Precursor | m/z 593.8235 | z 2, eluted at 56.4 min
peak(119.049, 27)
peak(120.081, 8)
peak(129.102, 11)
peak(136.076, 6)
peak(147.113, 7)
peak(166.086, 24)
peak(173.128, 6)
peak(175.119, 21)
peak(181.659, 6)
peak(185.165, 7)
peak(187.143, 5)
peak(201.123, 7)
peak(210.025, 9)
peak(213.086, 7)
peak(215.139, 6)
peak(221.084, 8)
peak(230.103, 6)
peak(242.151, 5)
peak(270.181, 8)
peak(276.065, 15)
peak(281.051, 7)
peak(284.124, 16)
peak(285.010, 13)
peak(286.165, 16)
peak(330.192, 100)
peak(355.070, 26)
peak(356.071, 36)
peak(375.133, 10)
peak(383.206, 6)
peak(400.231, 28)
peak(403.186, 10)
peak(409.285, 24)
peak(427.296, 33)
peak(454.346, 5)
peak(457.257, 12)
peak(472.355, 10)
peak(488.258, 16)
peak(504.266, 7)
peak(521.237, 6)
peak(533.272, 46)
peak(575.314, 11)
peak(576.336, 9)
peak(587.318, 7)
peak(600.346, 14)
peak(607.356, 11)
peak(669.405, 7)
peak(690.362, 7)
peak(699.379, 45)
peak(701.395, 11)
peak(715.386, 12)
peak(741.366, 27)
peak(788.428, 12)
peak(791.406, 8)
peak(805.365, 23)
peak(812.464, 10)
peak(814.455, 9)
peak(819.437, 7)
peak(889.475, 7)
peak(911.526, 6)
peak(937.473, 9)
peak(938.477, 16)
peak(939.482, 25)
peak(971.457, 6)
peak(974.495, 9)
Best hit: VLC[+57.0215]VQVGAAGGR, probability 99%
PTMs: carbamidomethylation on C3; Molecular formula: C49H87N17O15S; Intensity explained: 15%; Cleavages seen: 6 of 11; Source protein: tRNA(Ile)-lysidine synthase (tilS, P9WG53); Location: 85-96; Species: Mycobacterium tuberculosis
Fragment assignments: {"y1": 175.119, "y6": 488.258, "y7": 587.318, "y8": 715.386, "y9": 814.455, "y10": 974.495, "b6": 699.379, "b10-17": 938.477, "a2": 185.165}
Likely also present: KGLPPNPDATSTSLPGAR, 3+, precursor 593.65. Ions: y4 400.231, y6 600.346, b6 607.356, y7 701.395, y8 788.428, b8 819.437, y9 889.475

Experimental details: This sample is of Mycobacterium tuberculosis H37Rv origin. Proteins were proteolysed with trypsin. Data were collected on Orbitrap Eclipse.